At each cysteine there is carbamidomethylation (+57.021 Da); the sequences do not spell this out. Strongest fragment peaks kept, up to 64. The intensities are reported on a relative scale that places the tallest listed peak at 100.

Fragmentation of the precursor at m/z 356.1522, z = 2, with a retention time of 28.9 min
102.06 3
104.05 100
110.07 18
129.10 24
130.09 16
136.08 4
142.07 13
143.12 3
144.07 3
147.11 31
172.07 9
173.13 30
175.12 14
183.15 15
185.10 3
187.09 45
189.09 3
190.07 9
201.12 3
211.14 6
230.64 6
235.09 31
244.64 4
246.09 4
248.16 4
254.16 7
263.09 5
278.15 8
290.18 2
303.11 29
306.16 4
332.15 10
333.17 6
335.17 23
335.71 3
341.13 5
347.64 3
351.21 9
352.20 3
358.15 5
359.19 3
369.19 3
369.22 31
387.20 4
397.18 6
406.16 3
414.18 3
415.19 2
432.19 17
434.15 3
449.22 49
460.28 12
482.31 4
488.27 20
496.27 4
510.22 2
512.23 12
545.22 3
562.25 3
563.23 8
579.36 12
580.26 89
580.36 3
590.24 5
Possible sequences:
- MMNGMK (0.99)
Modifications: none | Error: -2.1 ppm | Intensity explained: 55% | Backbone bonds with an ion: 5 of 5 | Protein: Heterogeneous nuclear ribonucleoprotein M (HNRNPM, P52272) | Position in protein: 711-716 | Precursor neutral mass: 710.290 Da | Order taken from the database: none
Interpreted peaks:
imm. M: 104.05
y1-H2O+: 129.10
y1-NH3+: 130.09
y1+: 147.11
internal NG: 172.07
a2+: 235.09
internal MN: 246.09
b2+: 263.09
y2+: 278.15
internal MNG: 303.11
y3+: 335.17
prec-NH3++: 347.64
a4+: 406.16
y4-NH3+: 432.19
b4+: 434.15
y4+: 449.22
y5-NH3+: 563.23
y5+: 580.26

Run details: The sample originates from Homo sapiens. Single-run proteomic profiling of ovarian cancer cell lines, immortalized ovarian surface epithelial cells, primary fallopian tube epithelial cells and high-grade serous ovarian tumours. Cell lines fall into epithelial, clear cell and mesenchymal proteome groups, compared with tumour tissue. The sample: material: cell line; strain: 59M. Proteins were digested with trypsin. Fragmented by HCD.